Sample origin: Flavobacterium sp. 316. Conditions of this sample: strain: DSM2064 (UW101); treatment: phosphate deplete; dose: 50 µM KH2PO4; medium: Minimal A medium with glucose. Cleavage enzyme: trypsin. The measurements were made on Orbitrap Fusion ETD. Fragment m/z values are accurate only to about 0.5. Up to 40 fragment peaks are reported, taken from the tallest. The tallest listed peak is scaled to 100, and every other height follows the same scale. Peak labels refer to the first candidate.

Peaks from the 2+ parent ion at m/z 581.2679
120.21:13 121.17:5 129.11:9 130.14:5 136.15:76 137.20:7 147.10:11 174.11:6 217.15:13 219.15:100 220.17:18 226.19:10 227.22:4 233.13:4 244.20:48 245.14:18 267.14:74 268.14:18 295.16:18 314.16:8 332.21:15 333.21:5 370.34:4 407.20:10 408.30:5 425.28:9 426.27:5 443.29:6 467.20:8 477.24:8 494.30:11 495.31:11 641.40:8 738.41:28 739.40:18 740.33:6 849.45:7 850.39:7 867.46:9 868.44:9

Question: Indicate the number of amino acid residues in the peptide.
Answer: The peptide has 9 residues.

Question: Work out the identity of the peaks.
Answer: {"Imm-F": 120.21, "y1-H2O": 129.11, "y1": 147.10, "y2-H2O": 226.19, "y2": 244.20, "a2": 267.14, "b2": 295.16, "y3": 407.20, "y7-H2O++": 425.28, "y4-NH3": 477.24, "y4": 494.30, "y5": 641.40, "y6": 738.41, "y7-H2O": 849.45, "y7": 867.46}

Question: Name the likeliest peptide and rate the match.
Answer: YMEPFSYPK, probability 99%